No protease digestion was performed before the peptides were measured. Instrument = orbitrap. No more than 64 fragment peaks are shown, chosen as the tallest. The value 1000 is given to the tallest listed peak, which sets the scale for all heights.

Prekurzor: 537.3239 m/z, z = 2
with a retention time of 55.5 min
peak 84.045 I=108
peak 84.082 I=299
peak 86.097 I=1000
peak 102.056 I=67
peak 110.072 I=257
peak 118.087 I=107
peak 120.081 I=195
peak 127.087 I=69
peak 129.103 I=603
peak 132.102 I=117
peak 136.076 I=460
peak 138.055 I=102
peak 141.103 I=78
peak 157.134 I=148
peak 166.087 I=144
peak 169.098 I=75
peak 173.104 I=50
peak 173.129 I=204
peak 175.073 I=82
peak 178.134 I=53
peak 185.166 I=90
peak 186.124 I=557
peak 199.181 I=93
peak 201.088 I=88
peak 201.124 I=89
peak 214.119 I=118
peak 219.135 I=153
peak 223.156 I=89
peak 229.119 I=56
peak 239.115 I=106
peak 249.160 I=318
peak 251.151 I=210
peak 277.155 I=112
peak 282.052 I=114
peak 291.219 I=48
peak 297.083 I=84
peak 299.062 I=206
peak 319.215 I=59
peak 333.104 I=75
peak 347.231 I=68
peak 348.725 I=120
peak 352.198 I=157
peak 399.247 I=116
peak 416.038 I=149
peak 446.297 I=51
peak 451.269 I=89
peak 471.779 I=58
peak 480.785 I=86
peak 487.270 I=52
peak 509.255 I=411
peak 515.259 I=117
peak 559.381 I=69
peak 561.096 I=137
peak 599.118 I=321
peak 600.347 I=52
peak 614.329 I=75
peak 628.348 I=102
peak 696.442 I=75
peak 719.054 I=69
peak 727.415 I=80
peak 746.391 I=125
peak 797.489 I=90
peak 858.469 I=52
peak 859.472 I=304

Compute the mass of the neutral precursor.
The m/z less the proton mass (1.00728), all multiplied by 2, is 1072.633 Da.

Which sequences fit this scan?
#1 IYTHLVKSL (prob. 0.99)

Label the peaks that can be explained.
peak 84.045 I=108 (unassigned)
peak 84.082 I=299 (Imm-K-NH3)
peak 86.097 I=1000 (Imm-L/I)
peak 102.056 I=67 (unassigned)
peak 110.072 I=257 (Imm-H)
peak 118.087 I=107 (unassigned)
peak 120.081 I=195 (unassigned)
peak 127.087 I=69 (unassigned)
peak 129.103 I=603 (unassigned)
peak 132.102 I=117 (y1+)
peak 136.076 I=460 (Imm-Y)
peak 138.055 I=102 (unassigned)
peak 141.103 I=78 (unassigned)
peak 157.134 I=148 (unassigned)
peak 166.087 I=144 (unassigned)
peak 169.098 I=75 (unassigned)
peak 173.104 I=50 (unassigned)
peak 173.129 I=204 (unassigned)
peak 175.073 I=82 (unassigned)
peak 178.134 I=53 (unassigned)
peak 185.166 I=90 (unassigned)
peak 186.124 I=557 (unassigned)
peak 199.181 I=93 (unassigned)
peak 201.088 I=88 (unassigned)
peak 201.124 I=89 (y2-H2O+)
peak 214.119 I=118 (unassigned)
peak 219.135 I=153 (y2+)
peak 223.156 I=89 (unassigned)
peak 229.119 I=56 (unassigned)
peak 239.115 I=106 (unassigned)
peak 249.160 I=318 (a2+)
peak 251.151 I=210 (unassigned)
peak 277.155 I=112 (b2+)
peak 282.052 I=114 (unassigned)
peak 291.219 I=48 (unassigned)
peak 297.083 I=84 (unassigned)
peak 299.062 I=206 (unassigned)
peak 319.215 I=59 (unassigned)
peak 333.104 I=75 (unassigned)
peak 347.231 I=68 (y3+)
peak 348.725 I=120 (y6++)
peak 352.198 I=157 (int. THL)
peak 399.247 I=116 (y7++)
peak 416.038 I=149 (unassigned)
peak 446.297 I=51 (y4+)
peak 451.269 I=89 (int. THLV)
peak 471.779 I=58 (b8++)
peak 480.785 I=86 (y8++)
peak 487.270 I=52 (a4+)
peak 509.255 I=411 (unassigned)
peak 515.259 I=117 (b4+)
peak 559.381 I=69 (y5+)
peak 561.096 I=137 (unassigned)
peak 599.118 I=321 (unassigned)
peak 600.347 I=52 (unassigned)
peak 614.329 I=75 (unassigned)
peak 628.348 I=102 (b5+)
peak 696.442 I=75 (y6+)
peak 719.054 I=69 (unassigned)
peak 727.415 I=80 (b6+)
peak 746.391 I=125 (unassigned)
peak 797.489 I=90 (y7+)
peak 858.469 I=52 (unassigned)
peak 859.472 I=304 (unassigned)